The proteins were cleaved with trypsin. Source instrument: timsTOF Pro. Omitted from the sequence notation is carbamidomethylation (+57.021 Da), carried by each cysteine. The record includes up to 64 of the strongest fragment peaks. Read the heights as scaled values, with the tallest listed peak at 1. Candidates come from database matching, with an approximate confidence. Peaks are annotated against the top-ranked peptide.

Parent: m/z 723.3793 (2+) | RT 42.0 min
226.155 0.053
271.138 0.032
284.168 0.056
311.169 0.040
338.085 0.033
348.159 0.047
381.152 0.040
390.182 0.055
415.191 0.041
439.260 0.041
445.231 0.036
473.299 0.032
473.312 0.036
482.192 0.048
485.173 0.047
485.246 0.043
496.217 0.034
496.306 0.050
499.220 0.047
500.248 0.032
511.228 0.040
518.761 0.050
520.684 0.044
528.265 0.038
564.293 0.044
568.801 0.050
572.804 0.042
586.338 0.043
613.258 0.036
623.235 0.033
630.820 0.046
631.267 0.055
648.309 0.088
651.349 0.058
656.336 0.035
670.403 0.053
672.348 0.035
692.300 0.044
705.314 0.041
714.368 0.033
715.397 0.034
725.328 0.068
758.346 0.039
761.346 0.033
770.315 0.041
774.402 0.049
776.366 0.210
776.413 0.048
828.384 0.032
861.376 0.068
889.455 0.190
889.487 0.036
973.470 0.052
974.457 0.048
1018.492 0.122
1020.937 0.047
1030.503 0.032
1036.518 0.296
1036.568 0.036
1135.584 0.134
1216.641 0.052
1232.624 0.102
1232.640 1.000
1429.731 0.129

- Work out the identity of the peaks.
  284.168 y2
485.246 y4
648.309 y5
776.366 y6
889.455 y7
445.231 y7++
1036.518 y8
518.761 y8++
1135.584 y9
1232.640 y10
311.169 b3
758.346 y6-H2O
1018.492 y8-H2O
714.368 precursor-H2O++

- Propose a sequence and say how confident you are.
  NVPVFIQYSNHK
Confidence in the match: 0.99

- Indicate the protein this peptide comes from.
  Polypyrimidine tract-binding protein 2 (EOD39_4088, A0A444UK36, Acipenser ruthenus), residues 139 to 150; it is shared, with other genes numbering 26.

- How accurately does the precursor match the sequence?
  Since the calculated m/z is 723.3804, the error works out to -1.6 ppm.

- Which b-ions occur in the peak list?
  b3.